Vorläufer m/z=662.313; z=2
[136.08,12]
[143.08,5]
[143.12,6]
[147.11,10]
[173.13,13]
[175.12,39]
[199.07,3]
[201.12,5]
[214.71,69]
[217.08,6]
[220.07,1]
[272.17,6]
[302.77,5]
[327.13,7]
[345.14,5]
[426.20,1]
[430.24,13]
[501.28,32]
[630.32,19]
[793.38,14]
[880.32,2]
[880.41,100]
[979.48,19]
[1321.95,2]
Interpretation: AGDTVSYEAPTGR (prob. 99%)
Mods: none | Formula: C55H86N16O22 | Theoretical neutral mass: 1322.6103 Da | Bonds covered: 7 of 12 | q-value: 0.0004 | Precursor neutral mass: 1322.611 Da | Stretches of unproven order: A1-T4, P10-G12
Marked peaks: imm Y at 136.08; int TV-CO at 173.13; y_1 at 175.12; int DT-H2O at 199.07; int TV at 201.12; int DT at 217.08; b_4-H2O at 327.13; b_4 at 345.14; b_5-H2O at 426.20; y_4 at 430.24; y_5 at 501.28; y_6 at 630.32; y_7 at 793.38; y_8 at 880.41; y_9 at 979.48

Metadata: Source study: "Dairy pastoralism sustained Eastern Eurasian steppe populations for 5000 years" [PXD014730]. Dental calculus demineralized, proteins extracted with a modified SP3 protocol, digested and analysed by LC-MS/MS on a Thermo Q Exactive. Digestion of the proteins employed trypsin. MS instrument: Q Exactive.